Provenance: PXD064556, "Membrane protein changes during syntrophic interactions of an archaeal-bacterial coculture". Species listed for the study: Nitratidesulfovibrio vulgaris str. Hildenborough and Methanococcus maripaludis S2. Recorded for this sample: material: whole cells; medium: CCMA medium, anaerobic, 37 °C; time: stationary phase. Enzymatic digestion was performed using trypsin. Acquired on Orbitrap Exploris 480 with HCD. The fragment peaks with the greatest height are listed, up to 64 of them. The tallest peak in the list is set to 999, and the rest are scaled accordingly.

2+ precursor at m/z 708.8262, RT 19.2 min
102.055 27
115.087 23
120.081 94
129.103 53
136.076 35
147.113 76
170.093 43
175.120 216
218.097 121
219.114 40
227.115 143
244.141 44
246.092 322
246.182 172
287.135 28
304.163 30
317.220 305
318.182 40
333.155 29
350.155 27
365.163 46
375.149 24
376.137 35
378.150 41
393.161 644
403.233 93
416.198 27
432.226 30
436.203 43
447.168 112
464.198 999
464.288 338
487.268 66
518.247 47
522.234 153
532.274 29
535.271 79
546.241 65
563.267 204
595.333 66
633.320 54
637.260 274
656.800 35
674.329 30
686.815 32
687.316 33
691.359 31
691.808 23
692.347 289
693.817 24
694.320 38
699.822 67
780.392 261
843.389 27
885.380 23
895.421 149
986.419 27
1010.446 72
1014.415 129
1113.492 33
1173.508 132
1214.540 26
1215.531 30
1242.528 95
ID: SRYDDFTEVER (prob. 99%)
Elemental formula: C60H89N17O23; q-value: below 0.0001; Order not fixed by the main ion series: S1-R2
Marked peaks: immonium E (102.055), immonium F (120.081), immonium Y (136.076), y(1) (175.120), b(2)-NH3 (227.115), b(2) (244.141), y(2)-NH3 (287.135), y(2) (304.163), y(3) (403.233), b(4) (522.234), y(4) (532.274), y(5) (633.320), b(5) (637.260), y(10)-NH3 2+ (656.800), prec-H2O 2+ (699.822), y(6) (780.392), b(7) (885.380), y(7) (895.421), a(8) (986.419), y(8) (1010.446), b(8) (1014.415), b(9) (1113.492), y(9) (1173.508), a(10) (1214.540), b(10) (1242.528)